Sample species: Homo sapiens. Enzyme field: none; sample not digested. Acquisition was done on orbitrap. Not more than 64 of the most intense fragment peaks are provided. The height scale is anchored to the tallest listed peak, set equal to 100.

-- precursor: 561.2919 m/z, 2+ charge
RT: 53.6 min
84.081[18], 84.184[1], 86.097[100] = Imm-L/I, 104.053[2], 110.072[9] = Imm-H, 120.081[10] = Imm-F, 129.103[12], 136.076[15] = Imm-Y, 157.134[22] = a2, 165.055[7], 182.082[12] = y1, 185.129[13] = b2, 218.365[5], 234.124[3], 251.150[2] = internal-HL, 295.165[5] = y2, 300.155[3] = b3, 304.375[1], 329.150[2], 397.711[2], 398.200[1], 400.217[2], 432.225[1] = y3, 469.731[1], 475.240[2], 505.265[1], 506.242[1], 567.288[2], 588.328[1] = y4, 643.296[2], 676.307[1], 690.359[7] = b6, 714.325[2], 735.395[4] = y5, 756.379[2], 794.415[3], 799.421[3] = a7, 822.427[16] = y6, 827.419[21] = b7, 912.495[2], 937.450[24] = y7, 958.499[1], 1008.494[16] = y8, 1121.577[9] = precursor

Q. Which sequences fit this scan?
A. LADSFRHLY, 99%

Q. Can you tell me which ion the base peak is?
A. Identity of m/z 86.097: Imm-L/I - the immonium ion of leucine or isoleucine.

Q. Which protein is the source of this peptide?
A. DNA repair nuclease/redox regulator APEX1 (APEX1, P27695), residues 249 to 257.

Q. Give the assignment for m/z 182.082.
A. m/z 182.082 represents y1, namely the last residue (Y), charge 1+.

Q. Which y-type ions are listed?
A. y1, y2, y3, y4, y5, y6, y7 and y8.